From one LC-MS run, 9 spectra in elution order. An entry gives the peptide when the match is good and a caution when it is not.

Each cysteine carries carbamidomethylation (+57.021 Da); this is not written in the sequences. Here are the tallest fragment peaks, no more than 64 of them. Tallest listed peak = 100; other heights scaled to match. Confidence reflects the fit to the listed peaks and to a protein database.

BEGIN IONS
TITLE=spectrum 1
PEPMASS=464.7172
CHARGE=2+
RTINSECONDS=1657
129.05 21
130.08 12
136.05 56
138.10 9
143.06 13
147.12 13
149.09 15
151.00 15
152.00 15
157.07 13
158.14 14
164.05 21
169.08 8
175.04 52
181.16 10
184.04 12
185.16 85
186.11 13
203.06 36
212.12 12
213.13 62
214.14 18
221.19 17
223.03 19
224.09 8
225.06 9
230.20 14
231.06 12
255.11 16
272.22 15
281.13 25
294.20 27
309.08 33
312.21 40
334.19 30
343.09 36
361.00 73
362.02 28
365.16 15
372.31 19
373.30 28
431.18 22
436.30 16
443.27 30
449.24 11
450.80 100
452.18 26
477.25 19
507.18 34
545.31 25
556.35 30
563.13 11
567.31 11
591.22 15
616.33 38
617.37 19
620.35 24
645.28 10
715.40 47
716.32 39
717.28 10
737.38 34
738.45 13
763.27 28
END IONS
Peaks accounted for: -
Peptide: no reliable match
Precursor neutral mass: 927.420 Da

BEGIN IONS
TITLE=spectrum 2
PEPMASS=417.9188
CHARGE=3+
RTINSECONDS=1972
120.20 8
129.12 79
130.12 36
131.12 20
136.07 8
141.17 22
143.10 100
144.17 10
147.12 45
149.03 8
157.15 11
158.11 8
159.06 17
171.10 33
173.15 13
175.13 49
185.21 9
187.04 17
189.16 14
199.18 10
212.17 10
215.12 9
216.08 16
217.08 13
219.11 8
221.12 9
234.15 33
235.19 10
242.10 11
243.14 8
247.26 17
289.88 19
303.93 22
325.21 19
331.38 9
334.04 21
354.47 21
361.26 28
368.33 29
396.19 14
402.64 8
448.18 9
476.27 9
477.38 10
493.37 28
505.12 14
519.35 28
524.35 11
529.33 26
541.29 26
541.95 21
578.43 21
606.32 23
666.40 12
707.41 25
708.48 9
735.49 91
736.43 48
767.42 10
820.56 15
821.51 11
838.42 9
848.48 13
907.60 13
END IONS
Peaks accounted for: 129.12 y_1-H2O+, 143.10 a_2+, 147.12 y_1+, 171.10 b_2+, 234.15 y_2+, 476.27 y_4+, 477.38 b_5-H2O+, 541.29 y_10++
Peptide: AVPARPALELSK
Reliability: 20%
Not ruled out: TLPTGPAPKKNK 10%
More than one sequence is compatible with the scan.
Precursor neutral mass: 1250.735 Da

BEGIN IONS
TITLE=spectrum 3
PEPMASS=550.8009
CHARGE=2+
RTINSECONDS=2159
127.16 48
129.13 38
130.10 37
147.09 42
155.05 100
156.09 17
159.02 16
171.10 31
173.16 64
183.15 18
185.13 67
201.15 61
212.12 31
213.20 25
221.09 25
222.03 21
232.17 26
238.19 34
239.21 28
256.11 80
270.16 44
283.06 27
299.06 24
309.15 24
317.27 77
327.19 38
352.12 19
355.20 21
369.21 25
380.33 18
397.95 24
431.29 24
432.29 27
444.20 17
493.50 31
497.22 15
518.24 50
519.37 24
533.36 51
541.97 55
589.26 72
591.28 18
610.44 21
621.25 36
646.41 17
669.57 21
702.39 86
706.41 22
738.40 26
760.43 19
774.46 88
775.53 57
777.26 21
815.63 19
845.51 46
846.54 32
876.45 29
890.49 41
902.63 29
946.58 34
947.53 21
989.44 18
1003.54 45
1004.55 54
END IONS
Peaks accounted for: 127.16 a_2+, 129.13 y_1-H2O+, 147.09 y_1+, 155.05 b_2+, 238.19 b_3-H2O+, 256.11 b_3+, 309.15 b_4-H2O+, 317.27 y_3+, 327.19 b_4+, 432.29 y_4+, 533.36 y_5+, 541.97 prec-H2O++, 646.41 y_6+, 774.46 y_8+, 775.53 y_8+ isotope, 845.51 y_9+, 846.54 y_9+ isotope, 946.58 y_10+, 947.53 y_10+ isotope, 1003.54 y_11+
Peptide: PGTAAGLTDGLK
Reliability: 90%
Precursor error: -0.1 ppm
Precursor neutral mass: 1099.587 Da

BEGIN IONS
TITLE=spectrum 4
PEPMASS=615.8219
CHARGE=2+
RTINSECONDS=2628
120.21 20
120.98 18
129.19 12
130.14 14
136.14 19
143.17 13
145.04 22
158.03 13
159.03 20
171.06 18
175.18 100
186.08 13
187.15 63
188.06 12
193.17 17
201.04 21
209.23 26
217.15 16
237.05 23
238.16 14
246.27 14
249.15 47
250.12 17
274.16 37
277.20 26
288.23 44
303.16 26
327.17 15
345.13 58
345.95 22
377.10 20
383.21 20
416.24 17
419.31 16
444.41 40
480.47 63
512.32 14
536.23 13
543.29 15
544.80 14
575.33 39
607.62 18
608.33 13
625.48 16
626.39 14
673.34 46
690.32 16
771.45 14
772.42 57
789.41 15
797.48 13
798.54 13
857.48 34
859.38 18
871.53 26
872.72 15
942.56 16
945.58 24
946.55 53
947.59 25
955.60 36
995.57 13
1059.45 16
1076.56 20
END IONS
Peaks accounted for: 159.03 a_2+, 175.18 y_1+, 187.15 b_2+, 274.16 y_2+, 345.13 a_4+, 771.45 y_7+, 945.58 y_9+
Peptide: DAVSSSAPELVR
Reliability: 50%
Precursor neutral mass: 1229.629 Da

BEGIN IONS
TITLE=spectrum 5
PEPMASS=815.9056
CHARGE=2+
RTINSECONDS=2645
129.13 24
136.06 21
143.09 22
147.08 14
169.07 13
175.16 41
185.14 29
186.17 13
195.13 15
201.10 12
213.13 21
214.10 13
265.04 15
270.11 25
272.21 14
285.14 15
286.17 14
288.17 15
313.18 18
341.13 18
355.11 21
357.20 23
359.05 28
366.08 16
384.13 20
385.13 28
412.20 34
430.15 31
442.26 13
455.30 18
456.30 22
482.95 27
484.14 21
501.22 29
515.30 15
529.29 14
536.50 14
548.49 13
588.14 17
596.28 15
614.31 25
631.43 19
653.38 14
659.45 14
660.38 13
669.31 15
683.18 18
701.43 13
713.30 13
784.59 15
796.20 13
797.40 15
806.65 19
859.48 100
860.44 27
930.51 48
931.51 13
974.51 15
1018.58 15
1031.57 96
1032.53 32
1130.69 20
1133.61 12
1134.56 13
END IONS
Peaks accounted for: 136.06 Y immonium, 175.16 y_1+, 201.10 b_2+, 701.43 y_6+, 930.51 b_8+, 931.51 b_8+ isotope, 1031.57 b_9+, 1032.53 b_9+ isotope, 1130.69 b_10+
Peptide: LSYM(+15.99)GQM(+15.99)STVLGRR
Reliability: 25%
Precursor neutral mass: 1629.797 Da

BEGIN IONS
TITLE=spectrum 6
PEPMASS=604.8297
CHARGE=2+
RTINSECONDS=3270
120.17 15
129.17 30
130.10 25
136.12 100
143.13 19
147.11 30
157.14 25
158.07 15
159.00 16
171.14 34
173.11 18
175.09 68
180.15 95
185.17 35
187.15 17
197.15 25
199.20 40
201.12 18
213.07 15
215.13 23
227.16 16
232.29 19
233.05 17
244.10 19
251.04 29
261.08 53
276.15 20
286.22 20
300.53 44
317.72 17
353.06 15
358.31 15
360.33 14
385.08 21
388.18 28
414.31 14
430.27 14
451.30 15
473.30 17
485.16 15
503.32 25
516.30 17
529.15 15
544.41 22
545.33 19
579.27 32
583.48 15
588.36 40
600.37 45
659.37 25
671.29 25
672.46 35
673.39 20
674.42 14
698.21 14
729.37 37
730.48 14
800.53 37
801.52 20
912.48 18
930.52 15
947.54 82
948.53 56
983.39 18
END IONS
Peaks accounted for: 120.17 F immonium, 157.14 y_1-H2O+, 175.09 y_1+, 261.08 b_2+, 451.30 a_4+, 672.46 y_6+, 673.39 y_6+ isotope, 729.37 y_7+, 730.48 y_7+ isotope, 800.53 y_8+, 801.52 y_8+ isotope, 930.52 y_9-NH3+, 947.54 y_9+, 948.53 y_9+ isotope
Peptide: IM(+15.99)FAGPVTTVR at M+1
Reliability: 85%
Precursor neutral mass: 1207.645 Da (M+1 peak)

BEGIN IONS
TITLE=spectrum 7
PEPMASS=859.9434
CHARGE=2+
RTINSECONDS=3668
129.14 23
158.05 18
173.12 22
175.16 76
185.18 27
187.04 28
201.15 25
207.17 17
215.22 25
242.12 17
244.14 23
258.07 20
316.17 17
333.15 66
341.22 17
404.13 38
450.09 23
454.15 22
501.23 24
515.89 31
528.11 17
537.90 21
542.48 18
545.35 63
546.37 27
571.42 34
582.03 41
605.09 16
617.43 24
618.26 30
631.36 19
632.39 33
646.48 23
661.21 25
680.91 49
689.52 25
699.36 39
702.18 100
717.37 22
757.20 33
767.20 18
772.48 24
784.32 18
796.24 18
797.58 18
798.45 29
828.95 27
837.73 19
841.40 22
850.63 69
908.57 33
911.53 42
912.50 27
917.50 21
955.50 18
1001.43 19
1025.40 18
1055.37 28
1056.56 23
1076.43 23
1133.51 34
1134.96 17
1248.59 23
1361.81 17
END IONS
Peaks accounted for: 158.05 y_1-NH3+, 173.12 a_2+, 175.16 y_1+, 201.15 b_2+, 244.14 y_2-H2O+, 316.17 b_3+, 333.15 y_3+, 404.13 y_4+, 454.15 b_4-H2O+, 501.23 b_9++, 515.89 y_10++, 646.48 y_6+, 702.18 y_13++, 717.37 y_7+, 772.48 b_15++, 784.32 b_7-NH3+, 850.63 prec-H2O++, 917.50 y_9+, 1001.43 b_9+, 1055.37 b_10-NH3+, 1056.56 b_10-NH3+ isotope
Peptide: VTDRESLAEAIEAASR at M+1
Reliability: 80%
Precursor neutral mass: 1717.872 Da (M+1 peak)

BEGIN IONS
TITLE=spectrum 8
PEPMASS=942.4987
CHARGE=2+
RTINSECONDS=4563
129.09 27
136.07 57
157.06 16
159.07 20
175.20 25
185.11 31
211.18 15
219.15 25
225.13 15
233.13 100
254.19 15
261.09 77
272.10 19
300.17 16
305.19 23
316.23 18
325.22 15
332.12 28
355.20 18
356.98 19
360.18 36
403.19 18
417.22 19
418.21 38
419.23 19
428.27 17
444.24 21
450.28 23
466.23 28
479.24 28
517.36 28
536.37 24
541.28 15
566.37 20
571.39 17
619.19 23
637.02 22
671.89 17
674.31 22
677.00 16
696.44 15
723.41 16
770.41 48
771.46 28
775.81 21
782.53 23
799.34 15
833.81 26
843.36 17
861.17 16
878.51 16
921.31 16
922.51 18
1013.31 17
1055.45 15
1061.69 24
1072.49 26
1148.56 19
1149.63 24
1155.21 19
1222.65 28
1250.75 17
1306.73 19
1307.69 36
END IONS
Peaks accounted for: 129.09 y_1-H2O+, 136.07 Y immonium, 219.15 b_2+, 305.19 y_3+, 316.23 b_3+, 418.21 y_4+, 479.24 b_4+, 517.36 y_5+, 770.41 y_8+, 771.46 y_8+ isotope, 1061.69 y_10+, 1148.56 y_11+, 1306.73 y_13+
Peptide: FAPYVGTSYQPGVVLSAK
Reliability: 90%
Precursor error: -0.0 ppm
Precursor neutral mass: 1882.983 Da

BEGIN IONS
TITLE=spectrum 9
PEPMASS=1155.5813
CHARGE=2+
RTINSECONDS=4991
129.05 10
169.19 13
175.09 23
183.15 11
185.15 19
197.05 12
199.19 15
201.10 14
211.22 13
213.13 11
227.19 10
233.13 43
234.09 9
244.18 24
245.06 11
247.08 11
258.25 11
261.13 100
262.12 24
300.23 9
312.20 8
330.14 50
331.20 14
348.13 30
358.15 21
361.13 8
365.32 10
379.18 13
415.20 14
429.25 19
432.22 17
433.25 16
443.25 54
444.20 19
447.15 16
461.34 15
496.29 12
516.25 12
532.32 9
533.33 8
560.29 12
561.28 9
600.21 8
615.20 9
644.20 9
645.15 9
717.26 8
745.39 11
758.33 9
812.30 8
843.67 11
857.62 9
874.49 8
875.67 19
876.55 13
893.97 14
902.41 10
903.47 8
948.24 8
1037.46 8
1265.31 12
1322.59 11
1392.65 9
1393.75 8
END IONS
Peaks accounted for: 175.09 y_1+, 233.13 a_2+, 261.13 b_2+, 330.14 b_3-H2O+, 348.13 b_3+, 532.32 b_5+, 1322.59 b_11+, 1392.65 b_12-NH3+, 1393.75 b_12-NH3+ isotope
Peptide: FLSSPLWRAYTSTYIEGYR
Reliability: 85%
Precursor error: -0.0 ppm
Precursor neutral mass: 2309.148 Da

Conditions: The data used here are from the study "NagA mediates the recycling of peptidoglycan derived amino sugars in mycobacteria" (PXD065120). Sampled organism(s): Mycolicibacterium smegmatis. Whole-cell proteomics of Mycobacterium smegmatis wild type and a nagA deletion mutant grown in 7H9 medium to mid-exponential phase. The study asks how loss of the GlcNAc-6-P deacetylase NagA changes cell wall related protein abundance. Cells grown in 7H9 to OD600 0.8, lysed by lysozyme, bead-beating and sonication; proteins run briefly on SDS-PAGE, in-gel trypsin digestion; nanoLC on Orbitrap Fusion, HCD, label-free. The sample: material: whole cells; medium: Middlebrook 7H9; time: mid-exponential phase (OD600 0.8); genotype: nagA deletion mutant. The proteins had been digested by trypsin. Tandem mass spectra were obtained on Orbitrap Fusion. Fragments were measured at unit resolution, so match them within 0.5 m/z.